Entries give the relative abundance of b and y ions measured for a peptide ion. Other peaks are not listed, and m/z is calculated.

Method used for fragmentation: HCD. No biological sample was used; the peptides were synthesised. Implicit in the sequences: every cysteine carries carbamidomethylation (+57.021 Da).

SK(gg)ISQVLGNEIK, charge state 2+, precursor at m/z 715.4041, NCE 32
147.113 (9) "y1"
260.197 (10) "y2"
330.177 (32) "b2"
389.239 (4) "y3"
443.261 (40) "b3"
503.282 (7) "y4"
530.293 (5) "b4"
560.304 (36) "y5"
585.809 (1) "b10^2"
671.888 (4) "y11^2"
673.388 (38) "y6"
757.420 (9) "b6"
772.456 (24) "y7"
870.504 (7) "b7"
900.515 (14) "y8"
927.526 (2) "b8"
987.547 (100) "y9"
1041.569 (2) "b9"
1100.631 (82) "y10"
1170.611 (4) "b10"

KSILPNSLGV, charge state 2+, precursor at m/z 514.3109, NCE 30
118.086 (29) "y1"
175.108 (100) "y2"
329.218 (13) "b3"
370.719 (25) "b7^2"
442.302 (65) "b4"
586.320 (70) "y6"
653.398 (20) "b6"
740.430 (78) "b7"
853.514 (78) "b8"
910.536 (34) "b9"

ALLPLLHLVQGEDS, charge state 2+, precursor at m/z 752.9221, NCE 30
106.050 (8) "y1"
185.128 (100) "b2"
221.077 (49) "y2"
298.213 (23) "b3"
350.119 (3) "y3"
395.265 (3) "b4"
407.141 (11) "y4"
508.349 (5) "b5"
535.199 (19) "y5"
578.366 (1) "b11^2"
604.320 (16) "y11^2"
621.433 (4) "b6"
634.268 (3) "y6"
660.862 (4) "y12^2"
747.352 (2) "y7"
758.492 (11) "b7"
871.576 (17) "b8"
884.411 (9) "y8"
970.645 (24) "b9"
997.495 (6) "y9"
1098.703 (17) "b10"
1110.579 (3) "y10"
1155.725 (4) "b11"
1207.632 (71) "y11"
1284.767 (9) "b12"
1320.716 (6) "y12"

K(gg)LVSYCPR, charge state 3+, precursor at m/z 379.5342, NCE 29
136.589 (3) "y2^2"
175.119 (25) "y1"
272.172 (39) "y2"
298.136 (4) "y4^2"
356.229 (28) "b2"
432.202 (38) "y3"
455.298 (13) "b3"
542.330 (7) "b4"
595.266 (27) "y4"
682.298 (100) "y5"
705.393 (3) "b5"
781.366 (7) "y6"